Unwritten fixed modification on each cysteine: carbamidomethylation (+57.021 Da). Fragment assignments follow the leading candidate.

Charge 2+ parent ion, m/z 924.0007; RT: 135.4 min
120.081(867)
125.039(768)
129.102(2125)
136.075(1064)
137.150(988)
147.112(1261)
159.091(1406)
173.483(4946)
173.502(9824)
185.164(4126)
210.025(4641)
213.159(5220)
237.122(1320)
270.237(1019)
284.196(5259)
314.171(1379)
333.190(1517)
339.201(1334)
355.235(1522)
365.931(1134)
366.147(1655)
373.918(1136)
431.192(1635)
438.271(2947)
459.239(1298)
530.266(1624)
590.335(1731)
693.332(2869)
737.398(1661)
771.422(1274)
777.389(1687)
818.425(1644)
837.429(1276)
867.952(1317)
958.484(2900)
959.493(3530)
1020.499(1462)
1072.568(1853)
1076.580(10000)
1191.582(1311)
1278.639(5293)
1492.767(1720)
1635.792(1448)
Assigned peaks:
120.081 imm F
129.102 y1-H2O
147.112 y1
159.091 imm W
185.164 a2
213.159 b2
284.196 b3
333.190 y2
355.235 b4
438.271 b5-H2O
590.335 y4
737.398 y5
771.422 b8
1076.580 y8
1191.582 y9
1278.639 y10
1492.767 y12
First choice: IVAATLSDPELFKEWK (0.99)
Formula: C87H135N19O25; Mass error: -0.4 ppm; Explained intensity: 47%; Cleavages seen: 10 of 15; Observed mass: 1845.987 Da; Order not shown by the fragments: I1-V2, T5-L6, P9-L11, K13-E14

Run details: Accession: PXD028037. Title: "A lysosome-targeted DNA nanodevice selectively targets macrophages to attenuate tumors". Sample organism: Mus musculus. Peptides were generated by digestion with trypsin. Mass spectrometer Orbitrap Fusion Lumos, fragmentation HCD.